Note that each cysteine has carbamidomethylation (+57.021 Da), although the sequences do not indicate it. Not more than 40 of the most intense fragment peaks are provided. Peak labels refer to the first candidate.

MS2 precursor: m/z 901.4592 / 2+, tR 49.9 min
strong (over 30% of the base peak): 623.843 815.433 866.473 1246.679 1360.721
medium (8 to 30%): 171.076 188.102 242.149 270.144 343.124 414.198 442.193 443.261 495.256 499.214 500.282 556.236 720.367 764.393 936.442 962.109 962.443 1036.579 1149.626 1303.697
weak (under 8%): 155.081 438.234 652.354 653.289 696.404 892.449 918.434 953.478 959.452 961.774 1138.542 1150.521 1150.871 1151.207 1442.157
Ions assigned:
866.473	y10
815.433	y19++
1360.721	y16
623.843	y14++
1246.679	y14
1149.626	y13
442.193	b5
556.236	b7
936.442	b11
1303.697	y15
500.282	y6
171.076	internal P(+15.99)G
499.214	b6
343.124	b4
270.144	internal P(+15.99)GV
1036.579	y12
443.261	y5
414.198	a5
696.404	y8
155.081	internal GP
652.354	y15++
918.434	b11-H2O
653.289	b8
892.449	precursor-H2O++
Hits:
* GDP(+15.99)GVGGPP(+15.99)GLP(+15.99)GPVGPAGAK (confidence 0.75)
Precursor neutral mass: 1800.904 Da

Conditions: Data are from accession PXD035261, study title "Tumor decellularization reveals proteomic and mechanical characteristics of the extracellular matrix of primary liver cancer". Sample source (organism): Homo sapiens. Digested with trypsin. The spectra come from Orbitrap Fusion Lumos, and fragmentation was by HCD.